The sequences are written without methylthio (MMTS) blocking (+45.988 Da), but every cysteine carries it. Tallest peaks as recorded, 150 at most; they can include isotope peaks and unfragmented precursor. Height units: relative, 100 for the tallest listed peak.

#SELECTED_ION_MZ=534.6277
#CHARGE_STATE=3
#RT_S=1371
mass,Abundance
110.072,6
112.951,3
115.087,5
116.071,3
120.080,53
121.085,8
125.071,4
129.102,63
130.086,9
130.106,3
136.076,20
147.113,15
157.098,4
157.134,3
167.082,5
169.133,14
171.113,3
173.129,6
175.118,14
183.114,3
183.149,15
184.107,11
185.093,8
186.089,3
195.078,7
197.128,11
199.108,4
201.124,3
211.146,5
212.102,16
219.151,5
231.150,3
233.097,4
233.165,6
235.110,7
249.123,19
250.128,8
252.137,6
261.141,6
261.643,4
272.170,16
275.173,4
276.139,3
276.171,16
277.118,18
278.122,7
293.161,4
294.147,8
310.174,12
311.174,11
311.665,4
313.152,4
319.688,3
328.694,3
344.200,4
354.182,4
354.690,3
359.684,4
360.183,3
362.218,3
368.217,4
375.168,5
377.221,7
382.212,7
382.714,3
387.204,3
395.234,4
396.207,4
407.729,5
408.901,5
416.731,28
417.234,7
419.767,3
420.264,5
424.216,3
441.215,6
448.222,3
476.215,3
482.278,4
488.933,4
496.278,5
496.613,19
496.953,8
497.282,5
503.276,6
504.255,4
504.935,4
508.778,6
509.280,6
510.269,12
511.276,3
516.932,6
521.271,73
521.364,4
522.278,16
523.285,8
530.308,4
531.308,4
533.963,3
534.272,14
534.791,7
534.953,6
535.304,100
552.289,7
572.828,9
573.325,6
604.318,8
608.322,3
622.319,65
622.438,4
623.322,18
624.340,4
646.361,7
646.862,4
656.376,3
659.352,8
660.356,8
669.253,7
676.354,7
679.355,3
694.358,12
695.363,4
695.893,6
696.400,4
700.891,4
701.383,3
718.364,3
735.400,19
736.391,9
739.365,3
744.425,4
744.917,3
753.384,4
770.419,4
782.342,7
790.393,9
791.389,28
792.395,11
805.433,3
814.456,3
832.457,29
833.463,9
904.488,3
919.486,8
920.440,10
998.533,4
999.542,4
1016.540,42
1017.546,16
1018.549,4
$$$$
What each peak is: 147.113 = y1 +K, 310.174 = y2 +Y, 424.216 = y3 +N, 521.271 = y4 +P, 261.141 = y4²⁺, 622.319 = y5 +T, 311.665 = y5²⁺, 735.400 = y6 +I, 832.457 = y7 +P, 416.731 = y7²⁺, 919.486 = y8 +S, 1016.540 = y9 +P, 508.778 = y9²⁺, 572.828 = y10²⁺ +K, 646.361 = y11²⁺ +F, 695.893 = y12²⁺ +V, 744.425 = y13²⁺ +P, 496.613 = y13³⁺, 212.102 = b2 +NP, 311.174 = b3 +V, 770.419 = b7, 129.102 = y1-H2O, 130.086 = y1-NH3, 604.318 = y5-H2O, 718.364 = y6-NH3, 814.456 = y7-H2O, 407.729 = y7-H2O²⁺, 998.533 = y9-H2O, 195.078 = b2-NH3, 293.161 = b3-H2O, 294.147 = b3-NH3, 441.215 = b4-NH3, 753.384 = b7-NH3, 482.278 = b9-NH3²⁺, 184.107 = a2, 157.098 = internal PS-CO, 167.082 = internal PS-H2O, 169.133 = internal PV-CO, 171.113 = internal TP-CO, 183.149 = internal PI-CO, 185.093 = internal PS, 197.128 = internal PV, 199.108 = internal TP, 211.146 = internal PI, 276.171 = internal FK, 313.152 = internal TPN, 375.168 = internal PNY, 476.215 = internal TPNY, 496.278 = internal PSPIT, 523.285 = internal PITPN, 656.376 = internal PVFKPS, 120.080 = Imm-F, 136.076 = Imm-Y, 121.085 = Imm-F+i, 130.106 = y1-H2O+i, 261.643 = y4²⁺+i, 417.234 = y7²⁺+i, 509.280 = y9²⁺+i, 522.278 = y4+i, 573.325 = y10²⁺+i, 623.322 = y5+i, 646.862 = y11²⁺+i, 696.400 = y12²⁺+i, 833.463 = y7+i, 999.542 = y9-H2O+i, 1017.546 = y9+i, 1018.549 = y9+2i
First choice: NPVFKPSPITPNYK - near certain, 99%
PTMs: none
Molecular formula: C76H116N18O20
Monoisotopic mass: 1600.8613 Da
Precursor mass error: -0.0 ppm
Backbone bonds with an ion: 13 of 13

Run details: Protein digestion was performed with trypsin. Instrument and fragmentation method: Orbitrap Exploris 480, HCD.